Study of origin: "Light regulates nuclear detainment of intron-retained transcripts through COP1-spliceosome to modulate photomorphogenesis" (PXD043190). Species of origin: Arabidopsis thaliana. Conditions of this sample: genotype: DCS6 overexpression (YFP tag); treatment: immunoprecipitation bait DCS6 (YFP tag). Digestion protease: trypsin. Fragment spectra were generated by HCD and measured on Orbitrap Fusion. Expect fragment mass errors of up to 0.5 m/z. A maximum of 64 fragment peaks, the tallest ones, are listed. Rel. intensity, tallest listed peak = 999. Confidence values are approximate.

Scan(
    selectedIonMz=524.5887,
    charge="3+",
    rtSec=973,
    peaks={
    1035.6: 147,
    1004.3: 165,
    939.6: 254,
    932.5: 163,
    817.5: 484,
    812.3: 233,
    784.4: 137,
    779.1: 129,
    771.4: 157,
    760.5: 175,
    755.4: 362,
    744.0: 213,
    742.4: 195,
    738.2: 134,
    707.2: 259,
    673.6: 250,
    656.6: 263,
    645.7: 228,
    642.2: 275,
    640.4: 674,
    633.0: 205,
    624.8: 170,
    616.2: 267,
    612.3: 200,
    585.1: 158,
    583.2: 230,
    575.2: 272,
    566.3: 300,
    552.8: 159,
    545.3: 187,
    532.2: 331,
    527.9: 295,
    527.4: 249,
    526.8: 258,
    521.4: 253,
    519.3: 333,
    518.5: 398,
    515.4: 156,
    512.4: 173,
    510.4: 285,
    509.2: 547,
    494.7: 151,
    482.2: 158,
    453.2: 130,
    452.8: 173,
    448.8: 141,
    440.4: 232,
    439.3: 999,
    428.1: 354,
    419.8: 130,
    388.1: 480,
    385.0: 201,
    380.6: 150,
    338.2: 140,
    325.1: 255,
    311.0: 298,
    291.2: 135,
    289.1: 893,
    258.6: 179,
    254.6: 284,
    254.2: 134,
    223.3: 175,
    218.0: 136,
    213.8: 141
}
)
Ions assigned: b4 = 439.3, y3 = 289.1, b6 = 640.4, y9 = 817.5, y4 = 388.1, b7 = 755.4, y6 = 616.2, b3 = 325.1, b8 = 812.3, b4 M+1 = 440.4, y8 = 760.5, y10 = 932.5, y8++ = 380.6, b2 = 254.2
Possible peptides: {"RPANSNN[+0.9840]GSGNNVAAK": "fairly confident, 95%"}
PTMs: deamidation on N7; Elemental formula: C61H102N24O25; Monoisotopic mass: 1570.7448 Da; Precursor error: -0.3 ppm; Explained intensity: 34%; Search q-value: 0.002; Observed mass: 1570.744 Da; Residues the ladder does not order: R1-P2, S5-N6, S9-G10, A14-K16